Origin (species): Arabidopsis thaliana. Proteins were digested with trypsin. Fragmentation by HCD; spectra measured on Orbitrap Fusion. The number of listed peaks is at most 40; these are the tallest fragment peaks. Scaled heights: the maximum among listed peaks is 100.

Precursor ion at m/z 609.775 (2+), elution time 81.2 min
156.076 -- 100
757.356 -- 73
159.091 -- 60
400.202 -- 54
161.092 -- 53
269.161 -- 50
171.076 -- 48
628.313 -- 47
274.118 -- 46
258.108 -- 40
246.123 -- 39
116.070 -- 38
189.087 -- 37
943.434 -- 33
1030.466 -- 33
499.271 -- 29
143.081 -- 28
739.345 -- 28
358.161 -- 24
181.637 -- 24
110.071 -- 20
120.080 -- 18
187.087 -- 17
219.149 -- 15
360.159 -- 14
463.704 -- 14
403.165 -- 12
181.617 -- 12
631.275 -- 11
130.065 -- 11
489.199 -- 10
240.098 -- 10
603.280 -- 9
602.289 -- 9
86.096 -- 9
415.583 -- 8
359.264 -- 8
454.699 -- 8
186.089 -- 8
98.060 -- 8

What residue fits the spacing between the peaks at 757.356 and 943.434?
The gap is 186.078, which matches tryptophan (W), residue mass 186.079.

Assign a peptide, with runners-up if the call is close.
STSWEEVMLH
Probability: 99%

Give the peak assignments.
86.10  immonium L/I
110.07  immonium H
156.08  y1
159.09  immonium W
161.09  a2
171.08  b2-H2O
189.09  b2
246.12  internal SW-CO
258.11  b3-H2O
269.16  y2
274.12  internal SW
358.16  internal EEV
360.16  internal EVM
400.20  y3
489.20  internal EEVM
499.27  y4
628.31  y5
739.35  y6-H2O
757.36  y6
943.43  y7
1030.47  y8

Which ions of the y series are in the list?
y1, y2, y3, y4, y5, y6, y7 and y8.

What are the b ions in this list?
b2.